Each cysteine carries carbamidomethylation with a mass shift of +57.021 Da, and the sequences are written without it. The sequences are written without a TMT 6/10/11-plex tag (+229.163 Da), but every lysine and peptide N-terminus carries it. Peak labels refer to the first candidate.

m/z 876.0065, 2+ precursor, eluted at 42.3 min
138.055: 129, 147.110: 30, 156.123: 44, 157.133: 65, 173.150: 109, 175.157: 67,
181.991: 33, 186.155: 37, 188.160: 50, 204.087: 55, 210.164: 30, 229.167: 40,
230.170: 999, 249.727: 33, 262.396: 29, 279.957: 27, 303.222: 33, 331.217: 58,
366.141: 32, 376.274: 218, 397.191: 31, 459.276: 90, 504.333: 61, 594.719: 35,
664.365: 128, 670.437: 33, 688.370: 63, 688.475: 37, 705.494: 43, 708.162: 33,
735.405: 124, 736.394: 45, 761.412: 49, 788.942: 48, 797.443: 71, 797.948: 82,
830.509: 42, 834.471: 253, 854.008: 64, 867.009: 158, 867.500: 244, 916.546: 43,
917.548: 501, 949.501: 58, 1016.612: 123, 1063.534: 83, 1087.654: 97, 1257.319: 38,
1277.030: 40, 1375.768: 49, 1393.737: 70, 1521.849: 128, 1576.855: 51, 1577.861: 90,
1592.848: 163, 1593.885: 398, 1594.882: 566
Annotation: 230.170 tag ion; 303.222 a1; 331.217 b1; 376.274 y1; 459.276 b4^2+; 504.333 y2; 664.365 y3; 688.370 b8^2+; 688.475 b2; 735.405 y4; 834.471 y5; 867.009 precursor-H2O^2+; 867.500 precursor-NH3^2+; 917.548 b4; 949.501 y6; 1016.612 b5; 1063.534 y7; 1087.654 b6
Hits:
  TKNDVACQK (prob. 0.99)
Molecular formula: C66[13C]12H134N17[15N]3O22S | Mass error: -1.8 ppm | Cleavages seen: 8 of 8 | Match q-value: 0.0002 | Neutral mass: 1749.998 Da | Order taken from the database: none

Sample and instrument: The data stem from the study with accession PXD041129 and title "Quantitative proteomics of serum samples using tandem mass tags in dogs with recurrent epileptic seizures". The origin of the sample is Canis lupus. Proteolysis was carried out with trypsin. Source instrument: Q Exactive.